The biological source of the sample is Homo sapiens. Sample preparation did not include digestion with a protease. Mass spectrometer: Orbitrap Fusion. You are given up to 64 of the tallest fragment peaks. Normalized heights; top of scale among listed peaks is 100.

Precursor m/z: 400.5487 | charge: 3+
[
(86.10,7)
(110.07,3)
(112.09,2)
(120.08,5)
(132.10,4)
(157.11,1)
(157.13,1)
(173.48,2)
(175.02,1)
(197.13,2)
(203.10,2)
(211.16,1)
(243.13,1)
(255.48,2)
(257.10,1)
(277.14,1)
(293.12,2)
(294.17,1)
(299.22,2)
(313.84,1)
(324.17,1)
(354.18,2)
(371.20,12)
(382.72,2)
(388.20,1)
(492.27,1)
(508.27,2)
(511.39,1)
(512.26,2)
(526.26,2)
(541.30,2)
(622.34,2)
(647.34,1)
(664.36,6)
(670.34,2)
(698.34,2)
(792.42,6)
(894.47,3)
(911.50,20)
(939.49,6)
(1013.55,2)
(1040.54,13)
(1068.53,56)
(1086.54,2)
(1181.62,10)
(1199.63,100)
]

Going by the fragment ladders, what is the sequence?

The 3+ precursor at m/z 400.5487 corresponds to a neutral mass of 1198.624 Da.

The b ions, taken from the N-terminus, build up from a proton (1.007):
b ion 371.20: +370.19 = a stretch that the mass alone does not identify
b ion 508.27: +137.07 = H
b ion 664.36: +156.09 = R
b ion 792.42: +128.06 = Q
b ion 939.49: +147.07 = F
b ion 1068.53: +129.04 = E
End of the b ladder to MH+ - H2O: 113.09 = L/I

Putting the steps together: [370.19]HRQFEL. This is not a full sequence. Leu and Ile weigh the same, so both are written L.

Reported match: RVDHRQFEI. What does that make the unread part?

The gap of 370.19 is RVD, calculated 370.196.
Its calculated mass is 1198.621 Da, and the precursor gives 1198.624.

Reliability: 99%
Assigned peaks:
86.10: imm. L/I
110.07: imm. H
112.09: imm. R-NH3
120.08: b2-NH3(2+)
132.10: y1
243.13: y2-H2O
324.17: b5-NH3(2+)
354.18: b3-NH3
371.20: b3
388.20: b6-NH3(2+)
508.27: b4
526.26: b8-NH3(2+)
647.34: b5-NH3
664.36: b5
792.42: b6
911.50: a7
939.49: b7
1040.54: a8
1068.53: b8
1199.63: precursor